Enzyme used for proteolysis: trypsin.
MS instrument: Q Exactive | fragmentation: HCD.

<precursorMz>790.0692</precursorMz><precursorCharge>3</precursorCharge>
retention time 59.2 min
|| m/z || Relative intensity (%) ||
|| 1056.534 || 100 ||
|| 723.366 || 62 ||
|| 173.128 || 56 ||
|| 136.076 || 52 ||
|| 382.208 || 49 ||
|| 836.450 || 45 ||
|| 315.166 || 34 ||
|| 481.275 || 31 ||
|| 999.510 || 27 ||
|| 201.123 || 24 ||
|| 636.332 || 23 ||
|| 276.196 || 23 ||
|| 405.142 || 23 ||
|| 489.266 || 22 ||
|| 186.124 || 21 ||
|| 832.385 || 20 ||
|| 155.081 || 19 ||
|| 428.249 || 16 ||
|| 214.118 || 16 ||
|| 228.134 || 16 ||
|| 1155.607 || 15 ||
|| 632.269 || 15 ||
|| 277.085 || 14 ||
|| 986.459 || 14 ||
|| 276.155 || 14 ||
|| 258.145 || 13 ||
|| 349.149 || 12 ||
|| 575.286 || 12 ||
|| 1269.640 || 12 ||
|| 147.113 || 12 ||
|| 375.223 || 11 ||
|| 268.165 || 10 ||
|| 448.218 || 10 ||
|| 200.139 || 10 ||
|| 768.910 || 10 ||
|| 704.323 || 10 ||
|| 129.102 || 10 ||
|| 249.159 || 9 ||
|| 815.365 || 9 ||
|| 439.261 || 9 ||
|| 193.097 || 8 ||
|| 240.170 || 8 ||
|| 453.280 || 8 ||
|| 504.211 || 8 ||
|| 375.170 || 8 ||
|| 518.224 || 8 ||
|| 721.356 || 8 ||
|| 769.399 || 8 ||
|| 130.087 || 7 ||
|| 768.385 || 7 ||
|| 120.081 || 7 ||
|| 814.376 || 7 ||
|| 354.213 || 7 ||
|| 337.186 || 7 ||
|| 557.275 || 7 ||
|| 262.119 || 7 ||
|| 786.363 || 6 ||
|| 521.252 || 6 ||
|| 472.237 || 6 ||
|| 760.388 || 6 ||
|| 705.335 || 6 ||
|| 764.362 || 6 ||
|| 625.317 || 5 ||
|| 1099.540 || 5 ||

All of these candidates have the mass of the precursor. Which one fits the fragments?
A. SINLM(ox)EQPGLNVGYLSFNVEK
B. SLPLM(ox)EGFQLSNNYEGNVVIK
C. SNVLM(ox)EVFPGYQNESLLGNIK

Answer A: SINLM(ox)EQPGLNVGYLSFNVEK.

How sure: 0.99
What each peak is:
120.081 Imm-F
129.102 y1-H2O+
130.087 y1-NH3+
136.076 Imm-Y
147.113 y1+
155.081 internal PG
173.128 a2+
186.124 internal NV-CO
200.139 internal IN-CO
201.123 b2+
214.118 internal NV
228.134 internal IN
258.145 y2-H2O+
262.119 internal FN
268.165 internal PGL
276.155 y2+
277.085 internal M(ox)E
315.166 b3+
349.149 internal SFN
375.170 internal NLM(ox)
375.223 y3+
382.208 internal PGLN
405.142 internal M(ox)EQ
428.249 b4+
448.218 internal SFNV
472.237 y4-NH3+
481.275 internal PGLNV
489.266 y4+
504.211 internal NLM(ox)E
518.224 internal LM(ox)EQ
557.275 b5-H2O+
575.286 b5+
636.332 y5+
704.323 b6+
723.366 y6+
760.388 y14-NH3++
768.385 b7-CH4SO+
768.910 y14++
814.376 b7-H2O+
815.365 b7-NH3+
832.385 b7+
836.450 y7+
986.459 b9+
999.510 y8+
1056.534 y9+
1099.540 b10+
1155.607 y10+
1269.640 y11+